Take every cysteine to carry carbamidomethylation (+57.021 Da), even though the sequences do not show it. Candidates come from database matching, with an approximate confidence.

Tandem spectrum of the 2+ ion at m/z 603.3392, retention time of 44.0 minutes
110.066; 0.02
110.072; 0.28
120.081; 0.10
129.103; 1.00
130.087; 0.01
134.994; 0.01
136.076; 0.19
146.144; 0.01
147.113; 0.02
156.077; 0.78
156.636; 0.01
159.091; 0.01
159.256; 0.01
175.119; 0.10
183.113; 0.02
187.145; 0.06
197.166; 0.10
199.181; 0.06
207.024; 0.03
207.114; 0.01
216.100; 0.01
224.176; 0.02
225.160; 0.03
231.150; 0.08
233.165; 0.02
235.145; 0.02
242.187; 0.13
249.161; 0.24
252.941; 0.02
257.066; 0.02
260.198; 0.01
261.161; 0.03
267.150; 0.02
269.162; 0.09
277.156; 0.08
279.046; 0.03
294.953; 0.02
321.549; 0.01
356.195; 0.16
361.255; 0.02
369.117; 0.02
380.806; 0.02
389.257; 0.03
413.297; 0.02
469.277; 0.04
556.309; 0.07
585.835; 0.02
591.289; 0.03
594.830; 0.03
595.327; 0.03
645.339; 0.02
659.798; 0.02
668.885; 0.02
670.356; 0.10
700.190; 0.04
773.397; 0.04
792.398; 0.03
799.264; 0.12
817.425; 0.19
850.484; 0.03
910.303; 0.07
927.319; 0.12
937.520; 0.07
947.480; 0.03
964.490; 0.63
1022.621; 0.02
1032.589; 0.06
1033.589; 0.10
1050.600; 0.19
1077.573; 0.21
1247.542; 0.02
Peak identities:
110.072: immonium H
120.081: immonium F
156.077: y1
224.176: b2-H2O
225.160: b2-NH3
233.165: int IF-CO
242.187: b2
261.161: int IF
269.162: y2
356.195: y3
361.255: a3
389.257: b3
469.277: y4
556.309: y5
594.830: precursor-NH3²⁺
595.327: precursor-NH3²⁺+i
670.356: y6
817.425: y7
850.484: b7
937.520: b8
964.490: y8
1032.589: b9-H2O
1050.600: b9
1077.573: y9
Interpretation: KIFFNSLSLH (99%)
PTMs: none
Precursor error: +2.8 ppm
Cleavages seen: 9 of 9
From protein: Conserved oligomeric Golgi complex subunit 6 (COG6, Q9Y2V7)
Location: 412-421
Species: Homo sapiens
Residues whose order the peaks leave open: none

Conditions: The material is from Homo sapiens. Fragmentation used: HCD.